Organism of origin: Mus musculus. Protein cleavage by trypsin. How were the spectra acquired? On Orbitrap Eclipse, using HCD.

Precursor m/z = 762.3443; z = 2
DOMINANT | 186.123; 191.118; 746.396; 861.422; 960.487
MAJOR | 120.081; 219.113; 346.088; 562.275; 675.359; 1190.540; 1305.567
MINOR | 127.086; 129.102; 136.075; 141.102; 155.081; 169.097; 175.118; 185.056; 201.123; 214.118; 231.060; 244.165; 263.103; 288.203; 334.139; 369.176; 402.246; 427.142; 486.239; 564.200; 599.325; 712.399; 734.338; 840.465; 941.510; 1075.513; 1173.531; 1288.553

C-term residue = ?
Arginine, written R.

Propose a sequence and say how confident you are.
{"AFDN[+0.9840]DVDALC[+57.0215]NLR": 0.99}

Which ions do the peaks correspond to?
imm F: 120.08
y1: 175.12
a2: 191.12
b2: 219.11
int DN[+0.9840]: 231.06
int FD: 263.10
y2: 288.20
b3: 334.14
int DN[+0.9840]D: 346.09
y3: 402.25
y4: 562.28
b5: 564.20
y5: 675.36
y6: 746.40
y7: 861.42
y8: 960.49
y9: 1075.51
y10-NH3: 1173.53
y10: 1190.54
y11-NH3: 1288.55
y11: 1305.57